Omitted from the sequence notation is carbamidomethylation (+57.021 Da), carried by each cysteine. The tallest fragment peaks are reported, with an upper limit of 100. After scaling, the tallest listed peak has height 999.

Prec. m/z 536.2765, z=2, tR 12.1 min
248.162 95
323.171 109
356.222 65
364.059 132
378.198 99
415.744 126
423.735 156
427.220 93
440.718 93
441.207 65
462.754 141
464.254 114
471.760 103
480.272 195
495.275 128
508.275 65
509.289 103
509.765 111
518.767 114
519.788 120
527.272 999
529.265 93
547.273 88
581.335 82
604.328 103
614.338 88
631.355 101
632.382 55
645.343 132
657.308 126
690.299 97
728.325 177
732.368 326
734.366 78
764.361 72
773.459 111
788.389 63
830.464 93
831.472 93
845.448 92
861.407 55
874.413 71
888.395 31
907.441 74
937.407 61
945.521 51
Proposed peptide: EPISHIM(+15.99)TK (0.99)
PTMs: oxidation on M7 | Calculated mass: 1070.5430 Da | Explained intensity: 40% | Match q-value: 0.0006 | Protein: CBS domain-containing protein (SAMN05444388_101878, A0A1M5HIM7) | Residues: 5-13 | Precursor neutral mass: 1070.538 Da
Fragment annotation: [(527.27, "precursor-H2O++"), (732.37, "y6"), (462.75, "y8-H2O++"), (645.34, "y5"), (323.17, "y5++"), (471.76, "y8++"), (248.16, "y2"), (427.22, "b4"), (845.45, "y7"), (907.44, "b8-H2O"), (508.28, "y4")]

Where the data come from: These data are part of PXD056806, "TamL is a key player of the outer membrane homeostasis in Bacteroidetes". The sample was obtained from Flavobacterium johnsoniae. Experimental condition: medium: CYE medium. Protease for the digest: trypsin. Instrument of acquisition: timsTOF Pro.